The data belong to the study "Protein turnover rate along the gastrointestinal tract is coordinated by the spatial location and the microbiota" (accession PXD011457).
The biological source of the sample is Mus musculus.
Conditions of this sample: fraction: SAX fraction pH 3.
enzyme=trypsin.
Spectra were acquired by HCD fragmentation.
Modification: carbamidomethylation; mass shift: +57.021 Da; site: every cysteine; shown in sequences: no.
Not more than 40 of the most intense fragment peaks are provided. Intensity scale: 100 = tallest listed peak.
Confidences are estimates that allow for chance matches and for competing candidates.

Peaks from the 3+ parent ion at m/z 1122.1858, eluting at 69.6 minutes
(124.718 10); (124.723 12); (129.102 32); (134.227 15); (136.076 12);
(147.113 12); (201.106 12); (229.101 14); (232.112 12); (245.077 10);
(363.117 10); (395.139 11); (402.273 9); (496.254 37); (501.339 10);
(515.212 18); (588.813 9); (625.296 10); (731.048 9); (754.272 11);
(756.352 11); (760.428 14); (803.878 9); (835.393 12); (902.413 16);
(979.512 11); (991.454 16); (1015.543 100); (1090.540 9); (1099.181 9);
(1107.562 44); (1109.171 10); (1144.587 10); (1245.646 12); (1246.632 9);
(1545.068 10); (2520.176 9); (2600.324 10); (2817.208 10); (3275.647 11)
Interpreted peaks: y1 = 147.113, y4 = 402.273, y5 = 501.339, y8 = 760.428, y11 = 1015.543, y12 = 1144.587, y13 = 1245.646, b8 = 979.512, b9 = 1107.562, y1-H2O = 129.102, b9-NH3 = 1090.540, internal MCA = 363.117, internal CAY = 395.139, internal PSAGSD = 515.212, internal PMMCAY = 754.272, Y immonium = 136.076
Shortlist:
1) KYLGRMTEQPMMCAYCVTEPSAGSDVAAIK	highly likely
PTMs: only the fixed ones
Calculated monoisotopic mass: 3363.5430 Da
Mass error: -2.2 ppm
Cleavages seen: 9 of 29
From protein: Medium-chain specific acyl-CoA dehydrogenase, mitochondrial (Acadm, P45952)
Protein's organism: Mus musculus
Precursor neutral mass: 3363.536 Da
Residues the ladder does not order: K1-E8, P10-V17, P20-A22, G23-D25, A27-I29